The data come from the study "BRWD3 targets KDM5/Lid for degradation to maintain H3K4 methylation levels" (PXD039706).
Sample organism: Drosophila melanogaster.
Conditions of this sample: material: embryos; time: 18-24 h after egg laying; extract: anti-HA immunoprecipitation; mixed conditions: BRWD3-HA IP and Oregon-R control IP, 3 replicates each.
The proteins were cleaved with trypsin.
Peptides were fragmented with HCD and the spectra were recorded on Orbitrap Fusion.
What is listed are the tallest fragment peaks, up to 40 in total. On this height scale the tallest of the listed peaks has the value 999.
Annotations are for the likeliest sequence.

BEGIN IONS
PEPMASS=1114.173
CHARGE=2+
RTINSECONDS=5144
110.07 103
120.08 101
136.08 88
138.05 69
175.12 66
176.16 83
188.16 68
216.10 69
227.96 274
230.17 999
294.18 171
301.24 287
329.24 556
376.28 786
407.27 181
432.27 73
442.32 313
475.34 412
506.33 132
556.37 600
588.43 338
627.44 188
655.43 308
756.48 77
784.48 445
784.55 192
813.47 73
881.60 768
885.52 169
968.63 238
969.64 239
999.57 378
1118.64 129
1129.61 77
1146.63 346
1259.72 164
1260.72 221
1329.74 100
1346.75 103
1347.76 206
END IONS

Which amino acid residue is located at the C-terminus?
Lysine [K].

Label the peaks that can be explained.
y1 376.28 | y2 475.34 | y3 588.43 | y5 784.55 | y6 881.60 | y7 968.63 | b1 329.24 | b2 442.32 | b3 556.37 | b4 655.43 | b5 784.48 | b6 885.52 | b7 999.57 | b8 1146.63 | b9 1259.72 | b10 1346.75 | b8-NH3 1129.61 | a1 301.24 | a4 627.44 | a5 756.48 | a8 1118.64 | int(TN) 216.10 | int(PPV) 294.18 | int(PPVI) 407.27 | int(PPVIV) 506.33 | Imm-F 120.08 | tag ion 230.17 | y7+i 969.64 | b9+i 1260.72

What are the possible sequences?
#1 [TMT6plex]-VLNVETNFISPPVIVK[TMT6plex]: 99%

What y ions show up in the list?
y1, y2, y3, y5, y6 and y7.